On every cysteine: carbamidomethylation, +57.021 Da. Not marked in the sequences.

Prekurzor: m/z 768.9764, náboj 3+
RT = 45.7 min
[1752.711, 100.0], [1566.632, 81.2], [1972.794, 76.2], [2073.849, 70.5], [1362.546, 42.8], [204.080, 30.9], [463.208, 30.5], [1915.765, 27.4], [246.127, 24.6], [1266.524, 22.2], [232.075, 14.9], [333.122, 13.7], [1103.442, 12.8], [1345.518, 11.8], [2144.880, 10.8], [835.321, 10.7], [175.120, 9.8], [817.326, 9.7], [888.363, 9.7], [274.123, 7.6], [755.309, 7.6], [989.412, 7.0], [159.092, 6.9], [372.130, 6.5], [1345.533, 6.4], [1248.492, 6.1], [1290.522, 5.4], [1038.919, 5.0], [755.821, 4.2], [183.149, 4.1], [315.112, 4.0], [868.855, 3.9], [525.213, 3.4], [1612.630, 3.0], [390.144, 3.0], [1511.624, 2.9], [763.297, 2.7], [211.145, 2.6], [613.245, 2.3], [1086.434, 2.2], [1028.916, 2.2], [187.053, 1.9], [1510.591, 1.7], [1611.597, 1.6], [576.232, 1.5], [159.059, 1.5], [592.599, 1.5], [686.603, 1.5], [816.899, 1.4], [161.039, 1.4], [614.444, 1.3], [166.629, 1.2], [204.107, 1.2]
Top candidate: CATGYWGFPNCRPCDCGAR, 0.99
Modifications: only the fixed ones
Elemental formula: C95H137N31O29S4
Error: -0.3 ppm
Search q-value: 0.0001
Protein: Laminin subunit alpha-5 (LAMA5, O15230)
Stretches of unproven order: P9-N10, C11-R12, P13-D15, C16-A18
Fragment assignments: y14 = 1752.711; y13 = 1566.632; y16 = 1972.794; y17 = 2073.849; y11 = 1362.546; a2 = 204.080; y4 = 463.208; y15 = 1915.765; b2 = 232.075; b3 = 333.122; y11-NH3 = 1345.518; y18 = 2144.880; y7 = 835.321; y1 = 175.120; y12++ = 755.309; imm(W) = 159.092; b4-H2O = 372.130; b3-H2O = 315.112; b4 = 390.144; prec-NH3+++ = 763.297; y17-NH3++ = 1028.916; y9++ = 576.232

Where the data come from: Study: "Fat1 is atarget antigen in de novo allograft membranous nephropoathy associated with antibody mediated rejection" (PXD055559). The sample analysed here came from Homo sapiens. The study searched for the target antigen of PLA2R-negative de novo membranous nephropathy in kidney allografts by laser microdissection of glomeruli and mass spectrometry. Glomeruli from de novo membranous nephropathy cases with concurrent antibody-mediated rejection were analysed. Glomeruli laser-microdissected from 10 µm FFPE kidney sections, heat-extracted, trypsin-digested; nanoLC-ESI-MS/MS on Q Exactive or Orbitrap Exploris 480 with Ultimate 3000 RSLCnano, data-dependent acquisition, label-free. Experimental condition: material: kidney allograft glomeruli (laser-microdissected, FFPE). Protein digestion was performed with trypsin.